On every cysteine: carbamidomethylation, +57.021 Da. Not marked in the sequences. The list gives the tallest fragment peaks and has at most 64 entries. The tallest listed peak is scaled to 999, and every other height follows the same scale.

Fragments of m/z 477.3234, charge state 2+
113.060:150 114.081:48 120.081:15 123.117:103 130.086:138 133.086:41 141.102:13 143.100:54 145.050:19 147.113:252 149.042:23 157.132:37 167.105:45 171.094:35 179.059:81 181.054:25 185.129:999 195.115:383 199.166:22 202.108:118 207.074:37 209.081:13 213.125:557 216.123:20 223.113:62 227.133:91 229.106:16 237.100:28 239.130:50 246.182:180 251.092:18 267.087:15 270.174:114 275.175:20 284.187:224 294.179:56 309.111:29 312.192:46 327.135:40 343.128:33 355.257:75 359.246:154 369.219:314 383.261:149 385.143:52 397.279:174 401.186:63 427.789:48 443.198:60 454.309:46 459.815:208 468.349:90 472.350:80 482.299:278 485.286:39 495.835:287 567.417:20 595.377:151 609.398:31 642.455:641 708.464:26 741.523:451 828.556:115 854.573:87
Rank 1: [+26.0157]-VSVGLLLVK (good, 90%)
Calculated mass: 952.6321 Da | Precursor mass error: +0.2 ppm | Cleavages seen: 7 of 8 | Species: Homo sapiens | Measured neutral mass: 952.632 Da
Marked peaks: y1-NH3 (130.086) | y1 (147.113) | a2 (185.129) | b2-H2O (195.115) | b2 (213.125) | y2 (246.182) | b3-H2O (294.179) | b3 (312.192) | int. GLLL (397.279) | y4 (472.350) | b5 (482.299) | b6 (595.377) | y6 (642.455) | b7 (708.464) | y7 (741.523) | y8 (828.556)

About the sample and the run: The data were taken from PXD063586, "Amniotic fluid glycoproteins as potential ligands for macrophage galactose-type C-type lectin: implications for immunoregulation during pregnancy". This one is from Homo sapiens. The digestion used trypsin. Data were collected on Orbitrap Exploris 480.